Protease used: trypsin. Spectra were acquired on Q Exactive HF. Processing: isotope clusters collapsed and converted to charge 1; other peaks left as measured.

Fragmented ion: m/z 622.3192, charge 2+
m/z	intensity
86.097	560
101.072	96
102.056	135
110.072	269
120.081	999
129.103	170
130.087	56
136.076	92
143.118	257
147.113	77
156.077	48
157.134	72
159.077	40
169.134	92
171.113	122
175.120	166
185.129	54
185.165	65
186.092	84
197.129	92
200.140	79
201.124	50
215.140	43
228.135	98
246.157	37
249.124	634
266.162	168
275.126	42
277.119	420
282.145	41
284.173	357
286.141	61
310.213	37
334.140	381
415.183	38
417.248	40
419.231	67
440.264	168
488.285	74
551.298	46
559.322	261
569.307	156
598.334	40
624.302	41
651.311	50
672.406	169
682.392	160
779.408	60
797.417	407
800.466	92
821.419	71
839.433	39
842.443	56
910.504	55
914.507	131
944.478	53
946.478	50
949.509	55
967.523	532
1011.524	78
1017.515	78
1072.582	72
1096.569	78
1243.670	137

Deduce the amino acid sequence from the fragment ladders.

Precursor m/z 622.3192 at 2+ works out to 1242.624 Da neutral mass.

With water plus a proton (19.018) as the starting point, the y ladder from the C-terminus reads:
y1 147.113: +128.095 = K
y2 284.173: +137.060 = H
y 440.264: +156.091 = a gap, perhaps R, or G + V
y 569.307: +129.043 = E
y 682.392: +113.085 = L/I
y 797.417: +115.025 = D
y 910.504: +113.087 = L/I
y 967.523: +57.019 = G
y 1096.569: +129.046 = E
Final y -> MH+: 147.06 = F

b ions in order from the N-terminus, measured from a proton (1.007):
b2 277.119: +276.112 = a gap, perhaps E + F
b3 334.140: +57.021 = G

These singly charged ions give only part of the sequence: FEGLDLE{156.091}HK. L = Leu or Ile.

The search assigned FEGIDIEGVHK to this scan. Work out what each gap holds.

- GV: calculated 156.090, observed 156.091
The whole peptide comes to 1242.624 Da, against 1242.624 measured.

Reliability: 99%
Fragment matches: 86.097 [immonium L/I]; 102.056 [immonium E]; 110.072 [immonium H]; 120.081 [immonium F]; 129.103 [y1-H2O]; 130.087 [y1-NH3]; 143.118 [internal-GI-CO]; 147.113 [y1]; 171.113 [internal-GI]; 249.124 [a2]; 266.162 [y2-H2O]; 277.119 [b2]; 284.173 [y2]; 286.141 [internal-GID]; 334.140 [b3]; 415.183 [internal-EGID]; 440.264 [y4]; 551.298 [y5-H2O]; 569.307 [y5]; 682.392 [y6]; 779.408 [y7-H2O]; 797.417 [y7]; 910.504 [y8]; 949.509 [y9-H2O]; 967.523 [y9]; 1096.569 [y10]